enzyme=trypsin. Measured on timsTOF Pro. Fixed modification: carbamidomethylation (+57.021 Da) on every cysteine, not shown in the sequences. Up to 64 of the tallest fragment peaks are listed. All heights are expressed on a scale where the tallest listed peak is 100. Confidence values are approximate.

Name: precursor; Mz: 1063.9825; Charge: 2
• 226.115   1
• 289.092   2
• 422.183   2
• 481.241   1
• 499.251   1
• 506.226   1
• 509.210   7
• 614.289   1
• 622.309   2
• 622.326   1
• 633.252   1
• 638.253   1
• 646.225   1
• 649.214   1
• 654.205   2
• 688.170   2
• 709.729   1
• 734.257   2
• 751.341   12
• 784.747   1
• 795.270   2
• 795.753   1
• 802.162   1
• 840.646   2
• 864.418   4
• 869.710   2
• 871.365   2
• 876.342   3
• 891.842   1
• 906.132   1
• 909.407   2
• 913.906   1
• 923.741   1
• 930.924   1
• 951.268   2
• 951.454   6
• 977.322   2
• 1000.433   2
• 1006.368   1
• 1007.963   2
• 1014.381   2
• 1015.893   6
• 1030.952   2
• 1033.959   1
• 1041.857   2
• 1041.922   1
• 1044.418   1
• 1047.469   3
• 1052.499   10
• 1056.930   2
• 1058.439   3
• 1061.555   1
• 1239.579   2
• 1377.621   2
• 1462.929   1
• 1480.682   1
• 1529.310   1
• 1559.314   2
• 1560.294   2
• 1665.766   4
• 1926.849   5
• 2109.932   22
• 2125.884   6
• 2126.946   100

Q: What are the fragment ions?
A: 422.183 is y3 +CSR | 509.210 is y4 +S | 622.309 is y5 +L | 751.341 is y6 +E | 864.418 is y7 +L | 951.454 is y8 +S | 1052.499 is y9 +T | 1480.682 is y12 +NQW | 1665.766 is y14 +QG | 1926.849 is y16 +TC | 871.365 is b8-H2O | 1058.439 is b9-NH3 | 2126.946 is prec

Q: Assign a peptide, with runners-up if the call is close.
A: SITCQGNQWTSLELSCSR
ID confidence: confident, 99%

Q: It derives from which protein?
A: Membrane cofactor protein-like isoform X2 (LOC109053991, A0A9R0ASX9, Cyprinus carpio), residues 64 to 81 (shared; other genes: 6).

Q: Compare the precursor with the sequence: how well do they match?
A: Against the calculated m/z of 1063.9833, the error is -0.8 ppm.

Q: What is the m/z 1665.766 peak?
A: The peak at m/z 1665.766 comes from y14, that is, the last 14 residues (QGNQWTSLELSCSR), charge 1+.

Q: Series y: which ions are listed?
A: y3, y4, y5, y6, y7, y8, y9, y12, y14 and y16.